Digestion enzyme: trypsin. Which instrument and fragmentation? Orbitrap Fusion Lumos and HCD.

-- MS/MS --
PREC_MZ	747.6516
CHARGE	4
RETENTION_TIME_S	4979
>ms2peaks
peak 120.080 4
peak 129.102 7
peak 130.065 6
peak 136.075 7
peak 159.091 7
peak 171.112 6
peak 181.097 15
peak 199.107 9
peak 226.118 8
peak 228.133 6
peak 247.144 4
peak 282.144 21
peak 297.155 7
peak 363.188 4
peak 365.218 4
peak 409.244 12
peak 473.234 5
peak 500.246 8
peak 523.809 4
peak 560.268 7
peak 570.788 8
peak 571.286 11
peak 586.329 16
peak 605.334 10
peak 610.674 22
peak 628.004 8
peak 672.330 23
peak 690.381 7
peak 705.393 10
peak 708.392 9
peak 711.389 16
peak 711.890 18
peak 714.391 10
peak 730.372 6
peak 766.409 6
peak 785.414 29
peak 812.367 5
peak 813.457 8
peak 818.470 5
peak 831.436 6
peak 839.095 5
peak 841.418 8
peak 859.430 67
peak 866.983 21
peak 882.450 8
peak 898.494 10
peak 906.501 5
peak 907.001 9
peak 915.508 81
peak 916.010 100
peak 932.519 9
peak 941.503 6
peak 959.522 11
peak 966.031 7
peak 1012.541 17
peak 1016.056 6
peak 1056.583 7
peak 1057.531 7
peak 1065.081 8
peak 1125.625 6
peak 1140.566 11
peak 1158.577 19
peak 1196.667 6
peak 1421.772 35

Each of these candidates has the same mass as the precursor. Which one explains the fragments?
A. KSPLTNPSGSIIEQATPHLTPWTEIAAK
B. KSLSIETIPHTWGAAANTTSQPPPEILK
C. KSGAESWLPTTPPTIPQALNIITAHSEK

C

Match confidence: near certain, 99%
Fragment ions: y1-18 = 129.10 | immonium W = 159.09 | b2-17 = 199.11 | PQ internal = 226.12 | LN internal = 228.13 | PQA internal = 297.16 | y3 = 363.19 | PPTI internal = 409.24 | b5 = 473.23 | y4 = 500.25 | b6 = 560.27 | b11-18(2+) = 570.79 | y5 = 571.29 | y17(3+) = 610.67 | y6 = 672.33 | y13(2+) = 711.39 | y13(2+) iso1 = 711.89 | y7 = 785.41 | a8 = 831.44 | b8-18 = 841.42 | b8 = 859.43 | y16(2+) = 866.98 | y8 = 898.49 | y17-18(2+) = 906.50 | y17-17(2+) = 907.00 | y17(2+) = 915.51 | y17(2+) iso1 = 916.01 | y18(2+) = 966.03 | y9 = 1012.54 | b10 = 1057.53 | y20(2+) = 1065.08 | y10 = 1125.63 | b11-18 = 1140.57 | b11 = 1158.58 | y11 = 1196.67 | y13 = 1421.77